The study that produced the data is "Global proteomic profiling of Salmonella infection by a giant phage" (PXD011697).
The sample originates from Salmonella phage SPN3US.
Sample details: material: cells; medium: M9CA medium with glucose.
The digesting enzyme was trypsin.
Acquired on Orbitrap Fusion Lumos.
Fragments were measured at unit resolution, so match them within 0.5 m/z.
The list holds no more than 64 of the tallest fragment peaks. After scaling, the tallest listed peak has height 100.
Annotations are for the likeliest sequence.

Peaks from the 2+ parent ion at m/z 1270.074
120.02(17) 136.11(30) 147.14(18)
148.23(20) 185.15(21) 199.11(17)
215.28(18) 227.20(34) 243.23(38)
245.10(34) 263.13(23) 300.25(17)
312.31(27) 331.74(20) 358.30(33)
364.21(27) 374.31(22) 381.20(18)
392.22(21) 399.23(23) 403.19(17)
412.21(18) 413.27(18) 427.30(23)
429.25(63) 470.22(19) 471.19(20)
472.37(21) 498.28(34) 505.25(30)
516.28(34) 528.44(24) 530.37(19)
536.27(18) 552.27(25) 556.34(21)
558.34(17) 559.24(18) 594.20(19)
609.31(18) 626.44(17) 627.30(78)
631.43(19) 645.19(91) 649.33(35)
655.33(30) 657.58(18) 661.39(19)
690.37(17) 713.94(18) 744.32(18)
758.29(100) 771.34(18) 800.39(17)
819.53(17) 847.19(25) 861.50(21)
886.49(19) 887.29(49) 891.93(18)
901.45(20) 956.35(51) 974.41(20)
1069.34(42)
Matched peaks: 136.11 = imm Y, 148.23 = y1, 185.15 = b2, 263.13 = y2, 300.25 = b3, 392.22 = y3, 429.25 = b4, 498.28 = b5-H2O, 505.25 = y4, 516.28 = b5, 627.30 = b6-H2O, 645.19 = b6, 758.29 = b7, 800.39 = y7-H2O, 887.29 = b8, 956.35 = b9-H2O, 974.41 = b9
Best candidate: [+26.0157]-ASDESELESLLDATAYEALLEDE [good, 90%]
Modifications: an acetaldehyde adduct on the N-terminus
Explained intensity: 40%
Bonds covered: 12 of 22
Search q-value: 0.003
Stretches of unproven order: A1-S2, L10-L19